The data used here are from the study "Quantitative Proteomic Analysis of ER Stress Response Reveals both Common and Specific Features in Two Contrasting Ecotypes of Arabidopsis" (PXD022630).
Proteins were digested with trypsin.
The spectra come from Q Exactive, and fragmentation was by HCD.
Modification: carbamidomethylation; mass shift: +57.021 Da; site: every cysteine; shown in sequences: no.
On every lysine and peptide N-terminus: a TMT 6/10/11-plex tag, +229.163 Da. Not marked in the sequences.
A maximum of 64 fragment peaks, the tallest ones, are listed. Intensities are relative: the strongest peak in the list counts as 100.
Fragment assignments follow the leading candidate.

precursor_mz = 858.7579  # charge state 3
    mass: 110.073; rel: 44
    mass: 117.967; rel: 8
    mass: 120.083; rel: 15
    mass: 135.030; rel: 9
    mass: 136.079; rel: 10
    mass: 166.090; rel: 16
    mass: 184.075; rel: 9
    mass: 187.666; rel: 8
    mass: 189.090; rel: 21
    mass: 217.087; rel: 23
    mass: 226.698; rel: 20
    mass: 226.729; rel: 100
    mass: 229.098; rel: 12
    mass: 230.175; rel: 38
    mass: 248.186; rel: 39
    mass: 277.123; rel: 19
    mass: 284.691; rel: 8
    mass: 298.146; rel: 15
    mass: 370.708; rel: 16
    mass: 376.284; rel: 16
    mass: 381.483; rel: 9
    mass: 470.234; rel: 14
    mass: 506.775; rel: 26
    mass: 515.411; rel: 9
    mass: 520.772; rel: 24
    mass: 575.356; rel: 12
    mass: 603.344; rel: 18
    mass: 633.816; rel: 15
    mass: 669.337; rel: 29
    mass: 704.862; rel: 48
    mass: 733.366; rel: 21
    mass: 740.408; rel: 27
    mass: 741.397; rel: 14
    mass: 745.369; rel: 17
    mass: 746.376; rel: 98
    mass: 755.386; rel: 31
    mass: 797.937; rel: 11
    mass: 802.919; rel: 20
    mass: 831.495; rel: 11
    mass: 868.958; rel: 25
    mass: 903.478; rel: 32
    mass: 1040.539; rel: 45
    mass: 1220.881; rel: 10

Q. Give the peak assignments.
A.
imm(H): 110.073
imm(F): 120.083
imm(Y): 136.079
y(1): 166.090
internal SE-CO: 189.090
internal SE: 217.087
internal NN: 229.098
intact tag: 230.175
y(2)-H2O: 277.123
internal PEA: 298.146
b(4)^2: 370.708
internal PEAAT: 470.234
b(6)^2: 520.772
a(3): 575.356
b(3): 603.344
b(9)^2: 669.337
b(10)^2: 704.862
b(4): 740.408
b(11)-H2O^2: 746.376
b(11)^2: 755.386
b(12)-H2O^2: 802.919
b(13)^2: 868.958
b(5): 903.478
b(6): 1040.539

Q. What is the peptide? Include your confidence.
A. EMIHYHPEAATINNNEVSEF
How sure: firm, 99%

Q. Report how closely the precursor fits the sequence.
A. Compared with the calculated m/z (858.7426), the error amounts to +17.8 ppm.